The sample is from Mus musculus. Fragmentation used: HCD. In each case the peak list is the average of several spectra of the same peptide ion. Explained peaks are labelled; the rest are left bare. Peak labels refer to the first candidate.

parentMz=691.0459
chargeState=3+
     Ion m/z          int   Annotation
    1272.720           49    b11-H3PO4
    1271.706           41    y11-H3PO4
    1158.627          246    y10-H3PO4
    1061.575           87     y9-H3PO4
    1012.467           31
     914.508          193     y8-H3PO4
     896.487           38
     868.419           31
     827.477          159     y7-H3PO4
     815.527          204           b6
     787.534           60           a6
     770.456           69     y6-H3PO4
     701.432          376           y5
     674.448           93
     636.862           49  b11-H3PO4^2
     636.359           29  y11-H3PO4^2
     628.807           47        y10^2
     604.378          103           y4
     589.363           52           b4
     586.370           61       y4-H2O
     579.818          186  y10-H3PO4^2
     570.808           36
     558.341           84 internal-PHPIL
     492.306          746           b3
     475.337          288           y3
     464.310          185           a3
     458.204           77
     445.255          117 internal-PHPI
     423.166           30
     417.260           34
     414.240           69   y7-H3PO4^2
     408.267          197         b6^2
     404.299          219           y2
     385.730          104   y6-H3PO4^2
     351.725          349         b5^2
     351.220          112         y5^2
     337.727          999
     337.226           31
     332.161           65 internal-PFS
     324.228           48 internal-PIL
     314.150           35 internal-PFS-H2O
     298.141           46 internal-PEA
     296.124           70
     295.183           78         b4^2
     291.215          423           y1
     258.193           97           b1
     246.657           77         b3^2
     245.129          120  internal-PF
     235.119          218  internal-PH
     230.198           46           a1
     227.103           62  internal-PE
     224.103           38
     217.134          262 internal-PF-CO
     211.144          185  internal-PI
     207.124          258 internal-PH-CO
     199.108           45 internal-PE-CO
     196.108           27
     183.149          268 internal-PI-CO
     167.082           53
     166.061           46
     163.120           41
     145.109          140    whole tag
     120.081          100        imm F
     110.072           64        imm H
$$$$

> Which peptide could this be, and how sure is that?
#1 (+144.10)-LPHPILPFSGS(+79.97)PEALK(+144.10) (prob. 99%)

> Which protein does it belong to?
FYVE, RhoGEF and PH domain-containing protein 6 (Fgd6, Q69ZL1), residues 547 to 562.

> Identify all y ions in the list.
y1, y2, y3, y4, y5 and y10.

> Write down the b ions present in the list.
b1, b3, b4, b5 and b6.

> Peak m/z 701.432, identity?
It is y5 at m/z 701.432: the last 5 residues (PEALK), charge 1+.